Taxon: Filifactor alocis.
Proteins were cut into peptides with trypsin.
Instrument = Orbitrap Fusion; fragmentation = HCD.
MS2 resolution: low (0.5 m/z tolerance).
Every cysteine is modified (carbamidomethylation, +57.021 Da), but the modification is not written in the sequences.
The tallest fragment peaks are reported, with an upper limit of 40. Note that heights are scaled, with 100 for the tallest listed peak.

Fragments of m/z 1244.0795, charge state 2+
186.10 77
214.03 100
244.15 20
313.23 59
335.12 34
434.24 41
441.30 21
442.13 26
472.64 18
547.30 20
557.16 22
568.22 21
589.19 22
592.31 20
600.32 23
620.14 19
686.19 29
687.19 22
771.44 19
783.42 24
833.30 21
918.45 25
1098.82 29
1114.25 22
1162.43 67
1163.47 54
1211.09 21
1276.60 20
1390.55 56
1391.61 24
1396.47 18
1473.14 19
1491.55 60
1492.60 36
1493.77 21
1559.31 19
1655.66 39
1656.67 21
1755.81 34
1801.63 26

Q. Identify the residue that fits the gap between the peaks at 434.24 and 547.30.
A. The interval measures 113.06 and matches leucine or isoleucine (L/I), residue mass 113.08.

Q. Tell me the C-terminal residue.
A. K = lysine.

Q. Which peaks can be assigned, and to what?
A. 335.12 y3 +GMK; 434.24 y4 +V; 547.30 y5 +I; 918.45 y8 +EEL; 1162.43 y10 +DE; 1390.55 y12 +DI; 1491.55 y13 +T; 1801.63 y15 +FY; 214.03 b2 +NV; 313.23 b3 +V; 442.13 b4 +E; 557.16 b5 +D; 686.19 b6 +E; 833.30 b7 +F; 771.44 y7-18; 186.10 a2; 1163.47 y10 iso1; 1391.61 y12 iso1; 1492.60 y13 iso1

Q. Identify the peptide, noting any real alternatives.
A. {"NVVEDEFYTDIDEEELIVGMK": "99%"}

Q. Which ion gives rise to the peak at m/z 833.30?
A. m/z 833.30 is assigned as b7, that is, the first 7 residues (NVVEDEF), charge 1+.